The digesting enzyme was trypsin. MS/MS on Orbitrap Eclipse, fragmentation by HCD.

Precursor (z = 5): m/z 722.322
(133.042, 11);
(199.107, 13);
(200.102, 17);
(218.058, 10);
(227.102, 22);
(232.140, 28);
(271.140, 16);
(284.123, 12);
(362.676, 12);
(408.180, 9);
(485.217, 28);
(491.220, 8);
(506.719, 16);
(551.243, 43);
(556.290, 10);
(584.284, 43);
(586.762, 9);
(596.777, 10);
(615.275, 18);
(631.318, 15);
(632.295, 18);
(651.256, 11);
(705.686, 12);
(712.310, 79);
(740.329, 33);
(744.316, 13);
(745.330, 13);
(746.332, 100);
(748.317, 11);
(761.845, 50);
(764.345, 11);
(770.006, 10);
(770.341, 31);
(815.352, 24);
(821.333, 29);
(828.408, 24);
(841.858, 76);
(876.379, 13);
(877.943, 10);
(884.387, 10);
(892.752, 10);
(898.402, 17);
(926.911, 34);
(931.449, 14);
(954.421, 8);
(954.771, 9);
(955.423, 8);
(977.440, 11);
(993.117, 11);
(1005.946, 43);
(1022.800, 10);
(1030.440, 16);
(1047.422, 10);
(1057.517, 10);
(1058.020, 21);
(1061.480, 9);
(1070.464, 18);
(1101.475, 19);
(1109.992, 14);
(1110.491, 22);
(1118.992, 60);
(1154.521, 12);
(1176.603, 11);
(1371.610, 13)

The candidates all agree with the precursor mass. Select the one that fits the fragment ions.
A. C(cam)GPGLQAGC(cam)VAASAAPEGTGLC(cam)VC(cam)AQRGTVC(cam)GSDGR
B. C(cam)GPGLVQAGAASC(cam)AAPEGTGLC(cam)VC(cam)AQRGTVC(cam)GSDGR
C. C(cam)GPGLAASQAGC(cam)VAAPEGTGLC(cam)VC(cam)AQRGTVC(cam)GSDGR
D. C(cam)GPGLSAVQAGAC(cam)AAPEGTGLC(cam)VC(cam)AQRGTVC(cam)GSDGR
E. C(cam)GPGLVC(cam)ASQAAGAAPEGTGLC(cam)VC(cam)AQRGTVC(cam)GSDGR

Answer: E
b and y ions matched: 20 for A, 21 for B, 20 for C, 20 for D and 26 for E.

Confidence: 0.99
Interpreted peaks: [(232.140, "y2"), (491.220, "y5"), (651.256, "y6"), (596.777, "y11++"), (632.295, "y12++"), (712.310, "y13++"), (761.845, "y14++"), (841.858, "y15++"), (898.402, "y16++"), (926.911, "y17++"), (977.440, "y18++"), (1005.946, "y19++"), (1070.464, "y20++"), (1118.992, "y21++"), (746.332, "y21+++"), (1154.521, "y22++"), (770.006, "y22+++"), (955.423, "y29+++"), (218.058, "b2"), (485.217, "b5"), (584.284, "b6"), (744.316, "b7"), (815.352, "b8"), (1030.440, "b10"), (1101.475, "b11"), (1371.610, "b15"), (1109.992, "y21-H2O++"), (133.042, "a1"), (556.290, "a6"), (199.107, "int. PE-CO"), (200.102, "int. QA"), (227.102, "int. PE"), (271.140, "int. QAA"), (284.123, "int. PEG"), (1110.491, "y21-H2O++ iso1")]